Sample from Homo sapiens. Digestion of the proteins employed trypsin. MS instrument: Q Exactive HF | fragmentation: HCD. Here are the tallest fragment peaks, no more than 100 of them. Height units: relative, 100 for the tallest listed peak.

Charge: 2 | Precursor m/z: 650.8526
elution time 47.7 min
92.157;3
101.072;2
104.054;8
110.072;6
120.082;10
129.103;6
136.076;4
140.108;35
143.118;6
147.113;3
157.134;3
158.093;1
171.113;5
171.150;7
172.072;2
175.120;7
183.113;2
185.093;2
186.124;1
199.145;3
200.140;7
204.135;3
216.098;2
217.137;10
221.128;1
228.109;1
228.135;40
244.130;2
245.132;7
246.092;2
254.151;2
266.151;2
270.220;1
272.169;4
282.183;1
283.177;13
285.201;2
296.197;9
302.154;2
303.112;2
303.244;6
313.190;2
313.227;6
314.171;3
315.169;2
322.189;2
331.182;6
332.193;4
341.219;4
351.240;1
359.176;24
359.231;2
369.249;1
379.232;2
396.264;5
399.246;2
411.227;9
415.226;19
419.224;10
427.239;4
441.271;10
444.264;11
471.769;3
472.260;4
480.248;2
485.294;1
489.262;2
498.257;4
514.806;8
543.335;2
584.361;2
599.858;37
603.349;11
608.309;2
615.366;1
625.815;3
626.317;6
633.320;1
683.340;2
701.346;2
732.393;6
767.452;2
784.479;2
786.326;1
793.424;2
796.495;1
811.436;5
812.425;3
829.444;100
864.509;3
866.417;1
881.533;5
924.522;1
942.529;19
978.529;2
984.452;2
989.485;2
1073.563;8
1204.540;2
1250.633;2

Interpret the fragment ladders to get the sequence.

Precursor record: m/z 650.8526 | charge 2+ | neutral mass 1299.691 Da.

y ions: C-terminus first, starting mass water plus a proton (19.018):
y1 147.113: +128.095 = K
y2 204.135: +57.022 = G
y3 332.193: +128.058 = Q
y4 419.224: +87.031 = S
y(n) 603.349: +184.125 = a gap, perhaps A + L/I
y(n) 732.393: +129.044 = E
y(n) 829.444: +97.051 = P
y(n) 942.529: +113.085 = L/I
y(n) 1073.563: +131.034 = M
From the last y ion to the whole peptide (MH+): 227.13 = a gap, perhaps A + R, or L/I + N, or Q + V

Series: b; read from: N-terminus; start: a proton (1.007):
b(n) 228.135: +227.128 = a gap, perhaps A + R, or L/I + N, or Q + V
b(n) 359.176: +131.041 = M
b(n) 472.260: +113.084 = L/I

Combined: {227.128}MLPE{184.125}SQGK. These steps give only the mass of each gap. L stands for leucine or isoleucine, which have the same mass.

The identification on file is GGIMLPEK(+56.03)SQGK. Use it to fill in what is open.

GGI weighs 227.127, for the gap of 227.128.
K(+56.03) weighs 184.121, for the gap of 184.125.
Calculated mass 1299.686 Da; observed 1299.691 Da.

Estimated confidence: 90%
Fragment assignments: {"immonium Q": 101.072, "immonium M": 104.054, "y_1-18": 129.103, "internal-GI-28": 143.118, "y_1": 147.113, "internal-GI": 171.113, "y_2-18": 186.124, "a_3": 200.140, "y_2": 204.135, "internal-SQ": 216.098, "internal-IM-28": 217.137, "b_3": 228.135, "internal-IM": 245.132, "internal-GIM": 302.154, "internal-EK(+56.03)": 314.171, "y_3-17": 315.169, "a_4": 331.182, "y_3": 332.193, "b_4": 359.176, "internal-PEK(+56.03)": 411.227, "y_7^2+": 415.226, "y_4": 419.224, "a_5": 444.264, "y_8^2+": 471.769, "b_5": 472.260, "internal-PEK(+56.03)S": 498.257, "y_5": 603.349, "internal-PEK(+56.03)SQ": 626.317, "internal-PEK(+56.03)SQG": 683.340, "y_6": 732.393, "y_7-18": 811.436, "y_7-17": 812.425, "y_7": 829.444, "y_8-18": 924.522, "y_8": 942.529, "y_9": 1073.563}